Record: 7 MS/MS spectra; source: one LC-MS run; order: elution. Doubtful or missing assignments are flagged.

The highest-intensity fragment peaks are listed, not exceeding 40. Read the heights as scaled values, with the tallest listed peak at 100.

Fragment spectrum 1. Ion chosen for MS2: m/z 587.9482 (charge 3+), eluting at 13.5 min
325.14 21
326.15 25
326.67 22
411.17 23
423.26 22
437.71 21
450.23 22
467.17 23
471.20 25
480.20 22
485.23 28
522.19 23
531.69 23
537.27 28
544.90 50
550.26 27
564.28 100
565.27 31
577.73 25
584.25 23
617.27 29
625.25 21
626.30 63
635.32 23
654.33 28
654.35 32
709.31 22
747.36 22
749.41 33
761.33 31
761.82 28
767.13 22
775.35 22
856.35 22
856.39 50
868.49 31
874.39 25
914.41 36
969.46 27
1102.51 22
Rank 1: LKGETMDLQ[-17.0265]HGSSFTK - 0.40; another sequence or form - 0.60
Identified fragments: 485.23 -> y(9)-H2O++ | 617.27 -> y(11)++ | 626.30 -> y(6) | 747.36 -> a(7) | 775.35 -> b(7) | 874.39 -> y(8) | 969.46 -> y(9)-H2O

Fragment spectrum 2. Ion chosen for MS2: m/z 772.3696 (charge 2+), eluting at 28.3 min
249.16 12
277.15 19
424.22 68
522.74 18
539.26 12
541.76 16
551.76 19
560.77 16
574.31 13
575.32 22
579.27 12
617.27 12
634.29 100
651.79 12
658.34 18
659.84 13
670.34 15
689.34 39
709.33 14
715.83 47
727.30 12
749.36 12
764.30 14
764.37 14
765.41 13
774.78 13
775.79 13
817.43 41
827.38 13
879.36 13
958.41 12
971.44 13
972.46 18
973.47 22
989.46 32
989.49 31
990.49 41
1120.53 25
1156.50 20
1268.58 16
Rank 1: LYFMGDKDGQLEK - 0.99
Modified residues: none | Molecular formula: C69H106N16O22S | Calculated mass: 1542.7388 Da | Share of listed intensity explained: 54%
Identified fragments: 249.16 -> a(2) | 277.15 -> b(2) | 424.22 -> b(3) | 551.76 -> y(10)-H2O++ | 560.77 -> y(10)++ | 574.31 -> y(5) | 634.29 -> y(11)++ | 689.34 -> y(6) | 715.83 -> y(12)++ | 727.30 -> b(6) | 817.43 -> y(7) | 972.46 -> y(9)-NH3 | 989.49 -> y(9) | 1120.53 -> y(10) | 1268.58 -> b(11)

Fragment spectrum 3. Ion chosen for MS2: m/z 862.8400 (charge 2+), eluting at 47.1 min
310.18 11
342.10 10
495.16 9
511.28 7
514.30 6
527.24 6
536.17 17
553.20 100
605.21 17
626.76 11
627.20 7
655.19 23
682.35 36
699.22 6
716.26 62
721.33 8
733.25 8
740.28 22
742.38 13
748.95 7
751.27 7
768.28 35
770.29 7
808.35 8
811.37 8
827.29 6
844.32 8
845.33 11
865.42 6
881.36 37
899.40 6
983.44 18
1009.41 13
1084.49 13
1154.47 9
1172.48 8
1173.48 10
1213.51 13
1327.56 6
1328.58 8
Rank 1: IC[+57.0215]DTDYIQYPNYC[+57.0215] - 0.90
Modified residues: carbamidomethylation on C2 and carbamidomethylation on C13 | Molecular formula: C75H105N17O26S2 | Calculated mass: 1723.6858 Da | Share of listed intensity explained: 57%
Identified fragments: 342.10 -> y(2) | 536.17 -> y(4)-NH3 | 553.20 -> y(4) | 605.21 -> b(5) | 716.26 -> y(5) | 740.28 -> a(6) | 768.28 -> b(6) | 827.29 -> y(6)-NH3 | 844.32 -> y(6) | 881.36 -> b(7) | 1009.41 -> b(8) | 1154.47 -> b(9)-H2O | 1172.48 -> b(9) | 1173.48 -> b(9) isotope

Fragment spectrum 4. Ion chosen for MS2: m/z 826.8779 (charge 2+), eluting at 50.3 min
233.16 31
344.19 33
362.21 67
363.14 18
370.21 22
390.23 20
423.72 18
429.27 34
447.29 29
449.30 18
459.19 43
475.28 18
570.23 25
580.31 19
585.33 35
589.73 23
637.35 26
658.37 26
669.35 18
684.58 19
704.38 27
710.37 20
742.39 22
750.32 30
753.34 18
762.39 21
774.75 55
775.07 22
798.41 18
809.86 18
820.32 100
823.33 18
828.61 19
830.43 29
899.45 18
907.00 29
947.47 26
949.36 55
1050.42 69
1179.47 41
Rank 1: FLTLQTETMETMAH - 0.90
Modified residues: none | Molecular formula: C71H113N17O24S2 | Calculated mass: 1651.7586 Da | Share of listed intensity explained: 45%
Identified fragments: 233.16 -> a(2) | 344.19 -> b(3)-H2O | 362.21 -> b(3) | 459.19 -> y(4) | 475.28 -> b(4) | 570.23 -> y(5)-H2O | 585.33 -> b(5)-H2O | 589.73 -> y(10)++ | 704.38 -> b(6) | 753.34 -> y(13)++ | 820.32 -> y(7) | 949.36 -> y(8) | 1050.42 -> y(9)

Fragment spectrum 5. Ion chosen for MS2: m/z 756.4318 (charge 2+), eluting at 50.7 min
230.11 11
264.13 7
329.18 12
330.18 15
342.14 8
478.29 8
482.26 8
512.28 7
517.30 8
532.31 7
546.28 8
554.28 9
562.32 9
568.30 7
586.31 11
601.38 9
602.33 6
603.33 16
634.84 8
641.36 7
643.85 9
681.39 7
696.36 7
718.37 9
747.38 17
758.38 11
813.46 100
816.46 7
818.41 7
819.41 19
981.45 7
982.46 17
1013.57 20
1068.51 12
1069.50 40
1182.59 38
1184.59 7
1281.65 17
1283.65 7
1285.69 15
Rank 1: LISGQSIPDELVIK - 0.90
Modified residues: none | Molecular formula: C68H118N16O22 | Calculated mass: 1510.8607 Da | Share of listed intensity explained: 39%
Identified fragments: 329.18 -> internal QSI | 482.26 -> b(5)-NH3 | 554.28 -> internal PDELV | 562.32 -> y(10)-H2O++ | 568.30 -> b(6)-H2O | 586.31 -> b(6) | 601.38 -> y(5) | 634.84 -> y(12)-NH3++ | 681.39 -> b(7)-H2O | 813.46 -> y(7) | 1013.57 -> y(9) | 1285.69 -> y(12)

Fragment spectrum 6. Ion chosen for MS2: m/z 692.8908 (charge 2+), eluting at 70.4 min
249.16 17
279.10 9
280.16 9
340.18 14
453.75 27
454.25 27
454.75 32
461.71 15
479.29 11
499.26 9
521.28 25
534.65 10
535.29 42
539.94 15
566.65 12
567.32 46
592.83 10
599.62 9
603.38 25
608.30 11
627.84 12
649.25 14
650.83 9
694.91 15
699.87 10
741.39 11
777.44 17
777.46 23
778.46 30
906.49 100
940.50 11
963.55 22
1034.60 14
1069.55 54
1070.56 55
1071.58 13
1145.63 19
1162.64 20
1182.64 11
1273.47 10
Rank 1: VRPVDPIEYLAL - 0.75; another sequence or form - 0.25
Identified fragments: 340.18 -> internal PIE | 453.75 -> b(8)++ | 454.25 -> b(8)++ isotope | 479.29 -> y(4) | 535.29 -> b(9)++ | 567.32 -> b(5) | 777.46 -> b(7) | 906.49 -> b(8) | 1069.55 -> b(9) | 1070.56 -> b(9) isotope | 1182.64 -> b(10)

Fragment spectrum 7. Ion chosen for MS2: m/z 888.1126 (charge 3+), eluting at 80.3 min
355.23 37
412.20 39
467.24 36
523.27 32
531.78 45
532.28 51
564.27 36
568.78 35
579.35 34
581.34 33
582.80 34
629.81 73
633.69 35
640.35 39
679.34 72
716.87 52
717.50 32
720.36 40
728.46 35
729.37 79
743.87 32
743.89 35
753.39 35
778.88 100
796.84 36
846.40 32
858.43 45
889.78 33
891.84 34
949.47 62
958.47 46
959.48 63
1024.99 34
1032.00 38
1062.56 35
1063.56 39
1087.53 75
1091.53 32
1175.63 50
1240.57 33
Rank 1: QPVSFYQVLLQEAAETQENELPK with an M+1 precursor - 0.85; another sequence or form - 0.15
Modified residues: none | Molecular formula: C119H185N29O40 | Calculated mass: 2660.3334 Da | Share of listed intensity explained: 26%
Identified fragments: 729.37 -> y(6) | 949.47 -> b(8) | 958.47 -> y(8) | 959.48 -> y(8) isotope | 1062.56 -> b(9) | 1063.56 -> b(9) isotope | 1087.53 -> y(9) | 1175.63 -> b(10)

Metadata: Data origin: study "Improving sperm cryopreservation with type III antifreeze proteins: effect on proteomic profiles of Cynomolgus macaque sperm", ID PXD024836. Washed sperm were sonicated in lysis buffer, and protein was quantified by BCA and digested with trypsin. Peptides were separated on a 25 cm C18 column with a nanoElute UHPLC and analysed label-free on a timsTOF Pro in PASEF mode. Recorded for this sample: organism: Macaca fascicularis; material: sperm. Proteolysis: trypsin. The peptides were measured on timsTOF Pro.